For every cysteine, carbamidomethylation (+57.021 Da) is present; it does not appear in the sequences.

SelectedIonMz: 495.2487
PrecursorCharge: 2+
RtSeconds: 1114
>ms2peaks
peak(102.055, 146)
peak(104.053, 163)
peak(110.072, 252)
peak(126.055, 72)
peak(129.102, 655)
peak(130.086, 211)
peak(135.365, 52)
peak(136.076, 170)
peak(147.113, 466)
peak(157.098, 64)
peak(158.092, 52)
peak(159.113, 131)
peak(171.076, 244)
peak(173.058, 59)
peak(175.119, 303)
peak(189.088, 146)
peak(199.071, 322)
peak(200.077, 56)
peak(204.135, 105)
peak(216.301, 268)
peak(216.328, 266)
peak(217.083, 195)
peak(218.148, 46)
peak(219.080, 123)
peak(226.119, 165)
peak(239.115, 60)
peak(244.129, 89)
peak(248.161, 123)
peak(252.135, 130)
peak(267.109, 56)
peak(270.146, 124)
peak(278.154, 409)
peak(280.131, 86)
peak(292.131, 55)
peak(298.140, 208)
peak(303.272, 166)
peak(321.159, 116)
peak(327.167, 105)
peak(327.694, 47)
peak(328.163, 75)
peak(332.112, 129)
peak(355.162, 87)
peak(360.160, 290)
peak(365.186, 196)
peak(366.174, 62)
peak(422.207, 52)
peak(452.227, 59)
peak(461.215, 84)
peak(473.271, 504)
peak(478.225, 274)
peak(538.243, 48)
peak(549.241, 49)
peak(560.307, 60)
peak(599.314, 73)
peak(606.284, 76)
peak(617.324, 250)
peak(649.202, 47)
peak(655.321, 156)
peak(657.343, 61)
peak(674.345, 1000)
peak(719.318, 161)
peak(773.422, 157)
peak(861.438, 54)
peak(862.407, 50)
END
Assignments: 147.113 [y(1)] | 248.161 [y(2)] | 473.271 [y(4)] | 560.307 [y(5)] | 617.324 [y(6)] | 674.345 [y(7)] | 773.422 [y(8)] | 217.083 [b(2)] | 129.102 [y(1)-H2O] | 130.086 [y(1)-NH3] | 599.314 [y(6)-H2O] | 422.207 [y(9)-NH3^2+] | 199.071 [b(2)-H2O] | 298.140 [b(3)-H2O] | 355.162 [b(4)-H2O] | 102.055 [a(1)] | 189.088 [a(2)] | 226.119 [SVG-H2O internal] | 244.129 [SVG internal] | 327.167 [PQT internal]
Rank 1: ESVGGSPQTK
Posterior probability: 99%
Chemical formula: C40H68N12O17; Monoisotopic mass: 988.4825 Da; Error: +0.3 ppm; Matched intensity: 47%; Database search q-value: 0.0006; Source protein: Dematin (DMTN, Q08495); Organism: Homo sapiens; Measured neutral mass: 988.483 Da; Residues the ladder does not order: E1-S2, P7-Q8

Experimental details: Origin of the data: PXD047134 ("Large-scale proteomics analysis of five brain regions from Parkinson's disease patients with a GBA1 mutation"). Organism(s): Homo sapiens. Experimental condition: material: brain tissue; clinical group: control. Digestion of the proteins employed trypsin. The spectra come from Q Exactive HF, and fragmentation was by HCD.